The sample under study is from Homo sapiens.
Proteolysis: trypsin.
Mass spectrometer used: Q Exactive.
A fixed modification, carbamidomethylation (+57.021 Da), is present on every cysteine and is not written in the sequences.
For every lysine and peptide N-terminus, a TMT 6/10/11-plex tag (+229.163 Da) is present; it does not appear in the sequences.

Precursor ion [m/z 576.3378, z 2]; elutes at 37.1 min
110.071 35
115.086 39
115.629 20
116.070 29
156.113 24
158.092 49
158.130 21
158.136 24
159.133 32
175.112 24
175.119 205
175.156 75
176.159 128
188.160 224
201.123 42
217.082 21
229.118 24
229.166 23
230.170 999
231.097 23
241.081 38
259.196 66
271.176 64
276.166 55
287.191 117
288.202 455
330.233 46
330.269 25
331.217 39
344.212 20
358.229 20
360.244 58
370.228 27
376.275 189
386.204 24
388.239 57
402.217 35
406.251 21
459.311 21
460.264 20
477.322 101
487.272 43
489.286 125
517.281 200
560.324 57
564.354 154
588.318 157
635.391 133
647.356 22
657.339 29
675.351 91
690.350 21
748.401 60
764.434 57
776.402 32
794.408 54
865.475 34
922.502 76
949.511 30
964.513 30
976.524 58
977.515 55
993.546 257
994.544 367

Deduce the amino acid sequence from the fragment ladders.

For precursor m/z 576.3378 and charge 2+: neutral mass 1150.661 Da.

y series, read from the C-terminus, starting from water plus a proton (19.018):
y1 376.275: +357.257 = K(+229.16)
y2 477.322: +101.047 = T
y3 564.354: +87.032 = S
y4 635.391: +71.037 = A
y5 764.434: +129.043 = E
y6 865.475: +101.041 = T
From the last y ion to the intact peptide (MH+): 286.19 = G with the terminal +229.16

b series | from N-terminus | start H+ (1.007):
b1 287.191: +286.184 = G with the terminal +229.16
b2 388.239: +101.048 = T
b3 517.281: +129.042 = E
b4 588.318: +71.037 = A
b5 675.351: +87.033 = S
b6 776.402: +101.051 = T
From: last b ion; to: whole peptide (MH+ - H2O); difference: 357.26 = K(+229.16)

Answer: the peptide is GTEASTK, with calculated mass 1150.660 Da.

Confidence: confident
Annotation:
m/z 230.170: whole tag
m/z 259.196: a1
m/z 287.191: b1
m/z 360.244: a2
m/z 370.228: b2-H2O
m/z 376.275: y1
m/z 388.239: b2
m/z 459.311: y2-H2O
m/z 477.322: y2
m/z 489.286: a3
m/z 517.281: b3
m/z 560.324: a4
m/z 564.354: y3
m/z 588.318: b4
m/z 635.391: y4
m/z 647.356: a5
m/z 657.339: b5-H2O
m/z 675.351: b5
m/z 748.401: a6
m/z 764.434: y5
m/z 776.402: b6
m/z 865.475: y6